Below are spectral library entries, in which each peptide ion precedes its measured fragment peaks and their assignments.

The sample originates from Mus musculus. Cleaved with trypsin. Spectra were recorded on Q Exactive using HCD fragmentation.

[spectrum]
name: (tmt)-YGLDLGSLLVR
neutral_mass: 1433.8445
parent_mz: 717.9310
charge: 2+
110.071, 3040 | 120.081, 1978 | 136.075, 5006 <imm. Y>
157.133, 835 | 158.092, 783 <y1-NH3> | 169.133, 1193
175.119, 4115 <y1> | 186.112, 869 | 186.124, 762
188.159, 864 | 197.128, 760 | 214.107, 2656
230.170, 10000 <tag ion> | 235.119, 2499 | 248.180, 2506
311.171, 835 | 313.175, 7100 | 313.712, 1728
345.197, 859 | 362.239, 1360 | 362.740, 1461
376.275, 6577 | 384.212, 3958 | 393.233, 732 <b1>
408.273, 1029 | 489.359, 3920 | 615.894, 721
626.418, 1145 | 629.357, 4049 | 678.365, 2501 <b4>
710.888, 1127 | 723.470, 4457 | 757.492, 3233 <y7>
917.490, 908 <b7-H2O> | 935.502, 1622 <b7> | 1042.625, 1039 <y10>
1048.588, 946 <b8> | 1276.723, 799 | 1277.725, 1432
1279.736, 940
Posterior probability: 99%

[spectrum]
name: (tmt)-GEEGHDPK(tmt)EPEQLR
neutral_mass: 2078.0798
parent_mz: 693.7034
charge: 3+
110.071, 810 <imm. H> | 115.087, 435 | 158.092, 518 <y1-NH3>
173.149, 413 | 175.119, 2954 <y1> | 230.170, 1838 <tag ion>
287.191, 389 <b1> | 337.546, 362 | 355.161, 455 <int(PEQ)>
379.208, 489 | 416.233, 693 <b2> | 416.261, 737 <y3>
443.246, 823 | 545.276, 881 <b3> | 584.360, 1071 <int(PK(tmt)E)>
602.297, 980 <b4> | 613.358, 10000 <y8++> | 642.356, 1926 <y5>
644.826, 635 | 650.361, 990 | 653.833, 784
659.861, 367 | 661.529, 405 | 676.339, 360
711.363, 560 <a5> | 739.357, 914 <b5> | 782.397, 370
810.453, 396 <int(PK(tmt)EPE)> | 846.410, 586 | 854.383, 6309 <b6>
961.480, 565 | 962.987, 692 | 1033.945, 443
1067.582, 373 | 1068.583, 1089 | 1070.594, 759
1071.589, 1077 | 1225.705, 629 <y8> | 1833.340, 516
1837.168, 485
Posterior probability: 90%

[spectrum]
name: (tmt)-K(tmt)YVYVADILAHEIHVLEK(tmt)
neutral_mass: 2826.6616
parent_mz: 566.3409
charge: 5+
102.055, 502 <imm. E> | 110.071, 8916 <imm. H> | 120.081, 1069
136.076, 1406 <imm. Y> | 175.119, 715 | 187.071, 598 <int(AD)>
209.103, 969 <int(AH)> | 230.113, 503 | 230.170, 2148 <tag ion>
248.181, 646 | 267.108, 949 <int(HE)> | 338.144, 1378 <int(AHE)>
362.182, 748 <int(HEI-H2O)> | 369.257, 944 | 376.275, 3936 <y1>
380.192, 1076 <int(HEI)> | 411.286, 769 | 425.283, 1997 <b3++>
451.229, 781 <int(LAHE)> | 473.327, 560 | 492.817, 596
505.318, 4546 <y2> | 506.815, 2727 <b4++> | 556.349, 1949 <b5++>
578.010, 538 <b11+++> | 591.868, 1020 <b6++> | 617.357, 574 <y8++>
618.401, 4519 <y3> | 621.025, 1112 <b12+++> | 649.380, 10000 <b7++>
650.332, 841 | 705.922, 1769 <b8++> | 717.470, 1490 <y4>
762.465, 902 <b9++> | 797.983, 881 <b10++> | 854.529, 1219 <y5>
967.609, 566 <y6> | 1033.113, 529 | 1833.307, 508
1837.137, 638
Posterior probability: 99%

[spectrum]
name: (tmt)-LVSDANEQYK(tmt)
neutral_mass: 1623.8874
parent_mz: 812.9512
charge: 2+
110.071, 668 | 120.081, 392 | 138.055, 1616
173.149, 679 | 175.156, 386 | 176.159, 585
186.153, 504 | 188.159, 708 | 204.086, 429
230.170, 10000 <tag ion> | 248.180, 817 | 315.259, 2537 <a1>
343.254, 5005 <b1> | 376.275, 2954 <y1> | 414.327, 652 <a2>
442.322, 2476 <b2> | 529.354, 716 <b3> | 539.338, 2020 <y2>
596.850, 442 | 644.380, 3855 <b4> | 667.396, 1299 <y3>
715.418, 753 <b5> | 740.412, 457 | 796.439, 738 <y4>
803.941, 384 <prec-H2O++> | 804.436, 510 <prec-NH3++> | 829.461, 953 <b6>
910.483, 801 <y5> | 930.508, 410 <a7> | 958.502, 1201 <b7>
981.518, 1949 <y6> | 1086.562, 1105 <b8> | 1096.547, 501 <y7>
1183.578, 1636 <y8> | 1249.620, 406 <b9> | 1282.645, 1550 <y9>
1395.729, 466 | 1466.767, 787 | 1467.766, 1489
1469.777, 1048
Posterior probability: 99%

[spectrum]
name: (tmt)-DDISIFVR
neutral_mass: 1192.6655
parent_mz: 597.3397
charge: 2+
110.071, 1419 | 112.087, 924 <imm. R-NH3> | 115.087, 672
116.071, 1105 | 120.081, 7553 <imm. F> | 136.076, 817
142.097, 1122 | 158.092, 1722 <y1-NH3> | 175.119, 10000 <y1>
188.159, 520 | 201.123, 503 <int(IS)> | 219.149, 1578 <int(FV-CO)>
230.170, 4064 <tag ion> | 247.144, 966 <int(FV)> | 248.181, 1996
257.161, 1722 <y2-NH3> | 273.212, 666 | 274.187, 728 <y2>
345.197, 1641 <b1> | 376.276, 673 | 388.239, 720
404.229, 1295 <y3-NH3> | 421.255, 562 <y3> | 460.224, 4959 <b2>
534.340, 545 <y4> | 573.308, 1965 <b3> | 621.371, 985 <y5>
642.329, 2434 <b4-H2O> | 660.339, 6927 <b4> | 734.455, 4615 <y6>
745.428, 1482 <a5> | 755.413, 1640 <b5-H2O> | 773.423, 4528 <b5>
849.482, 2764 <y7> | 892.497, 751 <a6> | 920.491, 2980 <b6>
964.507, 771 | 1035.544, 1658 | 1036.544, 2378
1038.555, 2189
Posterior probability: 99%